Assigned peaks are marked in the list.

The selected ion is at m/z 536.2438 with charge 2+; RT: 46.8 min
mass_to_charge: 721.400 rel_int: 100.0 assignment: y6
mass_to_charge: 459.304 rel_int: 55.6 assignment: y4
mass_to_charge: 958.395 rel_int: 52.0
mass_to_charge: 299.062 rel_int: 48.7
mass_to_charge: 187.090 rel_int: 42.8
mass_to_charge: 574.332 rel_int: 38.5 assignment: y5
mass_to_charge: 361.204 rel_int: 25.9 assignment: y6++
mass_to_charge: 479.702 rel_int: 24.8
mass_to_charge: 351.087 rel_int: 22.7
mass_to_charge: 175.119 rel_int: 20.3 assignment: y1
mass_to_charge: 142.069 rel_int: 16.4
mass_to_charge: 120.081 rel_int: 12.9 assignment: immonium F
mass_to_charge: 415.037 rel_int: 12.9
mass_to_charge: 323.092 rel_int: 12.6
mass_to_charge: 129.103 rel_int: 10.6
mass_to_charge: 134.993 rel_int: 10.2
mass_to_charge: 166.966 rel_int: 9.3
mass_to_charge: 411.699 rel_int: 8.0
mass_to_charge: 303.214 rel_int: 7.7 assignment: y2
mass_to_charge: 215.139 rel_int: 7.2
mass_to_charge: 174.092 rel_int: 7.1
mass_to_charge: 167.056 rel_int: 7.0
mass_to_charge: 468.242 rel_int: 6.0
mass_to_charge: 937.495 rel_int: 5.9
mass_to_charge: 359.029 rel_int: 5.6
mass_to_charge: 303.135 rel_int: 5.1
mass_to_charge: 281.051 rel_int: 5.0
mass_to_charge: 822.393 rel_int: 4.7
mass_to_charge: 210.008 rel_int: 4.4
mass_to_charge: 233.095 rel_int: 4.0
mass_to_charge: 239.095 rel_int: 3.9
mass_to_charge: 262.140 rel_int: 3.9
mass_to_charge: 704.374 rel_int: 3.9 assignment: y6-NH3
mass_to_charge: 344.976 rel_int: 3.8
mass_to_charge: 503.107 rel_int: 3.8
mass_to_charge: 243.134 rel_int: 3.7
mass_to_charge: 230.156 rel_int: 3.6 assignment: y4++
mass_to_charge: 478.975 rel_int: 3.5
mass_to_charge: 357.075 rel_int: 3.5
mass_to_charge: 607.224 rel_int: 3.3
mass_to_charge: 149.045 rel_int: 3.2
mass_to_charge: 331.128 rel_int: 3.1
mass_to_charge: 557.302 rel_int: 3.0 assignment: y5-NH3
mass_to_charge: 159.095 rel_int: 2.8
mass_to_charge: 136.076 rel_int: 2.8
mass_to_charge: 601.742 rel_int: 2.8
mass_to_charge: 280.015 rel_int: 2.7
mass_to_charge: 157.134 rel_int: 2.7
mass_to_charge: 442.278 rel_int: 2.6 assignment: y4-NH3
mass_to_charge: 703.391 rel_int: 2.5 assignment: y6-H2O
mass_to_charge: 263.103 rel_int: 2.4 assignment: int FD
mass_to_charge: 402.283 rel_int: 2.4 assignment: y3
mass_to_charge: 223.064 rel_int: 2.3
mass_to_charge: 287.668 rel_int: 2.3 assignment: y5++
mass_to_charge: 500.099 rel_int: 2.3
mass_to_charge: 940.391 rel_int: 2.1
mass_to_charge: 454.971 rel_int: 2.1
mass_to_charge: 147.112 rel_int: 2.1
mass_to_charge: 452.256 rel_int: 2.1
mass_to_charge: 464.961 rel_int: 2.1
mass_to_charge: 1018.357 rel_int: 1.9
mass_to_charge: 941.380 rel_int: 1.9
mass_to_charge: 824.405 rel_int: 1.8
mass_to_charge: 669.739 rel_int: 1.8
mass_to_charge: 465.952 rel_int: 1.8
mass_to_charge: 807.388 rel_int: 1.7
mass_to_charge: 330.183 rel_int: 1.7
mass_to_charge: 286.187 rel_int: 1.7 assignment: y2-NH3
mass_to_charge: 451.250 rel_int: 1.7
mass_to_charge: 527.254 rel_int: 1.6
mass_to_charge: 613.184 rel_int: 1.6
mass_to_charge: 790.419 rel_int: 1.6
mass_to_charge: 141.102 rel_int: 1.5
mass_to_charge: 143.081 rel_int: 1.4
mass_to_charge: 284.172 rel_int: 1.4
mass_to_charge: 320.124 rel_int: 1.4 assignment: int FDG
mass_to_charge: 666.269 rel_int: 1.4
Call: [+43.0058]-M[+15.9949]C[+57.0215]FDGVKR
Match confidence: fairly confident
Modified residues: carbamylation on the N-terminus, oxidation on M1 and carbamidomethylation on C2
Elemental formula: C43H70N14O14S2
Calculated mass: 1070.4637 Da
Residues whose order the peaks leave open: M1-C2

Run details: The sample originates from Homo sapiens. Fragmentation | HCD.